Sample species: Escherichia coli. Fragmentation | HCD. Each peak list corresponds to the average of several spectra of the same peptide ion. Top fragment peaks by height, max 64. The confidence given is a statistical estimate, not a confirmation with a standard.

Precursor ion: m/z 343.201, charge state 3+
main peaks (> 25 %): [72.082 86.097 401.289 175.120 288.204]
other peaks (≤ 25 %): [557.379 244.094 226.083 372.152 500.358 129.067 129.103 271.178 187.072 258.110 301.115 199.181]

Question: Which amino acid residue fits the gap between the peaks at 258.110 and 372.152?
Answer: Delta = 114.042; match: asparagine (N) (residue mass 114.043).

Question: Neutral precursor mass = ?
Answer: It comes to 1026.581 Da, via (m/z − 1.00728) × 3.

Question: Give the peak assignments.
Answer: 175.12 y1+; 288.20 y2+; 401.29 y3+; 500.36 y4+; 557.38 y5+; 129.07 b2+; 258.11 b3+; 372.15 b4+; 271.18 y2-NH3+; 187.07 internal GE; 226.08 internal EN-H2O; 244.09 internal EN; 301.12 internal GEN; 72.08 Imm-V; 86.10 Imm-L/I

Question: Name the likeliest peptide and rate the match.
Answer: AGENVGVLLR 0.99